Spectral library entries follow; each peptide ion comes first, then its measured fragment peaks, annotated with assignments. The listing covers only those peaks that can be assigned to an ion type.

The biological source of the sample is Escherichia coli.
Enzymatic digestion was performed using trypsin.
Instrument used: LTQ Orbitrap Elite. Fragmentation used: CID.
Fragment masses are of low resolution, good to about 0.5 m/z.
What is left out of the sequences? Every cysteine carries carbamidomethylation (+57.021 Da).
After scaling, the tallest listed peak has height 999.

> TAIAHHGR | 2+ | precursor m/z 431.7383
144.97 168 a2
232.02 219 y2
253.59 266 y4++
268.01 477 b3-H2O
286.03 737 b3
289.06 300 y5++
345.63 999 y6++
369.08 809 y3
370.01 150 y3 M+1
381.12 220 y7++
422.64 783 parent-H2O++
494.12 171 b5
506.13 743 y4
507.24 195 y4 M+1
577.18 819 y5
578.21 239 y5 M+1
690.31 178 y6
ID confidence: 0.99

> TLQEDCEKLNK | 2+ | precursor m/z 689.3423
374.07 214 y3
502.13 229 y4
559.16 137 b9++ or a5
582.24 522 y9++
587.11 999 b5
638.84 169 y10++
680.42 680 parent-H2O++
747.11 118 b6
791.20 291 y6
906.19 258 y7
1035.23 293 y8
1036.23 170 y8 M+1
1117.24 168 b9
1146.33 137 y9-NH3
1163.28 231 y9
ID confidence: 0.99